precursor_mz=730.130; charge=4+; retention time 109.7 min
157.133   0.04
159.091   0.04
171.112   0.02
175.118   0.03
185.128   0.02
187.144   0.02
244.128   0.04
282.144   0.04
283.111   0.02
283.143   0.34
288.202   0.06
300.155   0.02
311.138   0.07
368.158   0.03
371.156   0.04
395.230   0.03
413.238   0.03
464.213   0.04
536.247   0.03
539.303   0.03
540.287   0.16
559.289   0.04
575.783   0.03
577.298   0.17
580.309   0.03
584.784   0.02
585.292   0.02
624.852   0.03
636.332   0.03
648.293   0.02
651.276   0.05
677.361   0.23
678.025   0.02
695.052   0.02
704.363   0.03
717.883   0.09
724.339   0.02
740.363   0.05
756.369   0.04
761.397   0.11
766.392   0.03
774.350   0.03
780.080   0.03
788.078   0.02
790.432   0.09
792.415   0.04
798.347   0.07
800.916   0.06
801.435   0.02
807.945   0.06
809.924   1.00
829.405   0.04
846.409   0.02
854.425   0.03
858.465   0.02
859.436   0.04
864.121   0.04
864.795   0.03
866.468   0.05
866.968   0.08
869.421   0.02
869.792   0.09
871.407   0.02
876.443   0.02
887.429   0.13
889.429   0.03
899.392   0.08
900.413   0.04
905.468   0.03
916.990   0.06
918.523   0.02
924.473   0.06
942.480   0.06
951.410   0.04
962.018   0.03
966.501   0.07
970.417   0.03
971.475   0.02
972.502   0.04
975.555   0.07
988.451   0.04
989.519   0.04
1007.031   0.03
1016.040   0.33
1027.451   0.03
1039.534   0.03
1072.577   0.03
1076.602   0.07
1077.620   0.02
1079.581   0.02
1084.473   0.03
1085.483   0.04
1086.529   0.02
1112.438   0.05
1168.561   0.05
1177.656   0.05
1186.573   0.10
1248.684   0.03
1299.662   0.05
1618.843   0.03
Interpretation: FYGYDKIPTTLPSGEATTGKLPYELR
Confidence: very high, 99%
Mods: none; Formula: C135H205N31O41; Theoretical neutral mass: 2916.4909 Da; Matched intensity: 63%; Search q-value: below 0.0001; Measured neutral mass: 2916.491 Da; Order not shown by the fragments: F1-Y2, Y4-K6, P8-T9, G14-E15, G19-L21, Y23-E24
Peak annotations: {"175.12": "y1", "244.13": "internal-DK", "282.14": "y4-NH3++", "283.14": "a2", "288.20": "y2", "300.16": "internal-PTT", "311.14": "b2", "368.16": "b3", "371.16": "internal-PSGE", "413.24": "internal-IPTT", "464.21": "internal-GYDK", "540.29": "y15+++", "580.31": "y4", "584.78": "b10-H2O++", "624.85": "y11++", "677.36": "y5", "717.88": "y13++", "761.40": "y14++", "774.35": "b6", "780.08": "b22+++", "800.92": "y15-H2O++", "809.92": "y15++", "859.44": "a7", "866.47": "y16++", "866.97": "y16++ isotope", "869.42": "b7-H2O", "869.79": "y24+++", "887.43": "b7", "916.99": "y17++", "975.56": "y8", "1007.03": "y19-H2O++", "1016.04": "y19++", "1072.58": "y20++", "1076.60": "y9", "1168.56": "b10-H2O", "1177.66": "y10", "1186.57": "b10", "1248.68": "y11", "1299.66": "b11", "1618.84": "y15"}

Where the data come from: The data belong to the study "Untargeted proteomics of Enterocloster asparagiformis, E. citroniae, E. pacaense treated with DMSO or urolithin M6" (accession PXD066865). Recorded for this sample: material: cell lysate; treatment: vehicle (DMSO); time: 4 h. Digestion protease: trypsin. Spectra were acquired on Orbitrap Fusion.